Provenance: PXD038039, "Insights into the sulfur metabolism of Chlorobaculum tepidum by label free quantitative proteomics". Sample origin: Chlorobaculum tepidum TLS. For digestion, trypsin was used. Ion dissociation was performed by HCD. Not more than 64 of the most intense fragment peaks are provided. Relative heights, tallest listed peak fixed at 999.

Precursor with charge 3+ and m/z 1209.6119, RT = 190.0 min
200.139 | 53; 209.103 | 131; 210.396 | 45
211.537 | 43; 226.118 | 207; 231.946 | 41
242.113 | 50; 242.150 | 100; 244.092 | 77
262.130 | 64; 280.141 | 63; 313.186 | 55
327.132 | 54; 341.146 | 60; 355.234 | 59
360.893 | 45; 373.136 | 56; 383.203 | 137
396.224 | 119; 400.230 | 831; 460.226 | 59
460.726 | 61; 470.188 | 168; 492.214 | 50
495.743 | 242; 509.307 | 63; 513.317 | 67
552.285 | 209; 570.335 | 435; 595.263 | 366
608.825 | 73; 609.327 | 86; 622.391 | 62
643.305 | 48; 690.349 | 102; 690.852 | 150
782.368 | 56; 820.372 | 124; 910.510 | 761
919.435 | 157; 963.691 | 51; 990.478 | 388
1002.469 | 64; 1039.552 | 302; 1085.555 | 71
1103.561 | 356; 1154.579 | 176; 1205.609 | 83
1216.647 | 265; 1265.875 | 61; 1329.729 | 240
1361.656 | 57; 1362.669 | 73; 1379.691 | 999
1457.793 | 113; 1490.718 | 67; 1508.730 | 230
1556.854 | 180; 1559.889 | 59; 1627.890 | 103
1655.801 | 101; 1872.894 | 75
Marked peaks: 209.10 b2; 226.12 internal PQ; 242.11 internal PSG; 242.15 internal LQ; 244.09 internal QD; 262.13 b3-H2O; 280.14 b3; 341.15 internal PQD; 355.23 internal LLQ; 373.14 internal QDE; 383.20 y4-NH3; 396.22 internal PQVA; 400.23 y4; 460.23 b8²⁺; 460.73 b8²⁺ isotope; 470.19 internal EPQD; 495.74 b9²⁺; 509.31 internal PQVAI; 513.32 y5; 552.29 b10²⁺; 570.34 y6; 595.26 b5; 608.83 b11²⁺; 609.33 b11²⁺ isotope; 622.39 internal PQVAIL; 690.35 y14²⁺; 690.85 y14²⁺ isotope; 820.37 b7; 910.51 y10; 919.44 b8; 990.48 b9; 1039.55 y11; 1085.56 b10-H2O; 1103.56 b10; 1154.58 y12; 1216.65 b11; 1329.73 b12; 1362.67 y14-NH3; 1379.69 y14; 1457.79 b13; 1490.72 y15-H2O; 1508.73 y15; 1556.85 b14; 1627.89 b15; 1655.80 y16
Leading candidate: HAAWEPQVAILLQVAQDTFEPQDEPSGVGLPGAR
Match confidence: 99%
Also possible: none
Calculated monoisotopic mass: 3625.8165 Da
Share of listed intensity explained: 90%
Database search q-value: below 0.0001
Protein: Uncharacterized protein (CT0912, Q8KDY2)
Position in protein: 211-244
Species: Chlorobaculum tepidum
Neutral mass: 3625.814 Da
Stretches of unproven order: H1-A2, W4-E5, P6-Q7, Q16-T18, P21-Q22, P25-V28, P31-R34